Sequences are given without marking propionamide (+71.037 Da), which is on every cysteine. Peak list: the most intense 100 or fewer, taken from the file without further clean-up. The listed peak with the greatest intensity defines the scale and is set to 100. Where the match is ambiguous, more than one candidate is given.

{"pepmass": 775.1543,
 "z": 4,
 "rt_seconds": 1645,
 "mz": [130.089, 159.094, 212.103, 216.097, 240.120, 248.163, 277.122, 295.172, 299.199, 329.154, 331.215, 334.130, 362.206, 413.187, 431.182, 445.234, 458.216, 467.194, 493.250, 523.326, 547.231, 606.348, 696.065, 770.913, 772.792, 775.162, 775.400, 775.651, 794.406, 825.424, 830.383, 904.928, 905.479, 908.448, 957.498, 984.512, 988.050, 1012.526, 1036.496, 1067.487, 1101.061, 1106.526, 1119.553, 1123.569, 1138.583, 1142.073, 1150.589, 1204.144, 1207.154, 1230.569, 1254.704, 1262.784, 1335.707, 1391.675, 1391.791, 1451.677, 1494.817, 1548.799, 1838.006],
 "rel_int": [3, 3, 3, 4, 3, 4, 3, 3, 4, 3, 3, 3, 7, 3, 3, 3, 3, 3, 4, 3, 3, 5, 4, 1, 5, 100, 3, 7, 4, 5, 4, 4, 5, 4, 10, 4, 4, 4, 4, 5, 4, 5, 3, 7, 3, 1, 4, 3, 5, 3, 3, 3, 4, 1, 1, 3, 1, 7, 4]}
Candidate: KVAEQELVDASERVGLLHSQNTSLMNTK, very likely
Elemental formula: C130H221N39O46S
Precursor error: +0.2 ppm
Matched intensity: 60%
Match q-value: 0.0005
Neutral mass: 3096.588 Da
Labelled peaks: 248.163 y2, 362.206 y3, 493.250 y4, 794.406 y7, 908.448 y8, 1036.496 y9, 1123.569 y10, 1101.061 y20²⁺, 1150.589 y21²⁺, 1207.154 y22²⁺, 1335.707 y24²⁺, 957.498 y26³⁺, 1012.526 b9, 1838.006 b17, 988.050 b18²⁺, 984.512 b27³⁺, 130.089 y1-NH3, 1106.526 y10-NH3, 1142.073 y21-NH3²⁺, 1391.675 y25-NH3²⁺, 770.913 parent-NH3⁴⁺, 775.162 parent⁴⁺

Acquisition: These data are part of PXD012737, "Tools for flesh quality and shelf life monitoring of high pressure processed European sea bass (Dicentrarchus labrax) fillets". Organism: Dicentrarchus labrax. Experimental condition: run type: pooled QC. Proteolysis: trypsin. Spectrometer: TripleTOF 5600.